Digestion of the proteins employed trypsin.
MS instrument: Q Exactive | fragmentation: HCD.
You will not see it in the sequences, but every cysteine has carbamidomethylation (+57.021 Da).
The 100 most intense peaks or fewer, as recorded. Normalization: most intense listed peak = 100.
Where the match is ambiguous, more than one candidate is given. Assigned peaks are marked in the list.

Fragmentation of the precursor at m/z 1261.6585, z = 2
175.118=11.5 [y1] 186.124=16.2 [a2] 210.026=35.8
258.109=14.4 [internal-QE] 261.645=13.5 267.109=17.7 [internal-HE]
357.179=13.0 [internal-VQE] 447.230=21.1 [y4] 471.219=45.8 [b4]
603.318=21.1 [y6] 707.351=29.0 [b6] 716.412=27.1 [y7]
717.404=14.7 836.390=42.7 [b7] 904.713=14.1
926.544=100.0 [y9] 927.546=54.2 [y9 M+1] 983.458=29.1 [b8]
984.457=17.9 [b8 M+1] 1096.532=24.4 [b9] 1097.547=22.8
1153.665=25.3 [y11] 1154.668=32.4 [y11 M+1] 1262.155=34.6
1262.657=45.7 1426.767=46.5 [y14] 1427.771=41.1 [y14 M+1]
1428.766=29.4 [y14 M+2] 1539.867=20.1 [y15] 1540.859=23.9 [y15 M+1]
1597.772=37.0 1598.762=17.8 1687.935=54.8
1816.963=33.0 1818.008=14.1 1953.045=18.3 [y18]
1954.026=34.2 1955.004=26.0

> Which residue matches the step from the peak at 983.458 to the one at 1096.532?
Between the peaks lies a gap of 113.074, matching leucine or isoleucine (L/I), for which the residue mass is 113.084.

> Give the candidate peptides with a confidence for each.
NVQEVHEFLGTDQVPILGVSANR (confidence 99%)

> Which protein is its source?
G domain-containing protein (LtaPh_3232400, A0A640KQH9, Leishmania tarentolae), residues 267 to 289.

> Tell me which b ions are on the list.
b4, b6, b7, b8 and b9.

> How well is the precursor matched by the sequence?
+3.9 ppm, based on a calculated m/z of 1261.6535.

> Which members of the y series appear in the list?
y1, y4, y6, y7, y9, y11, y14, y15 and y18.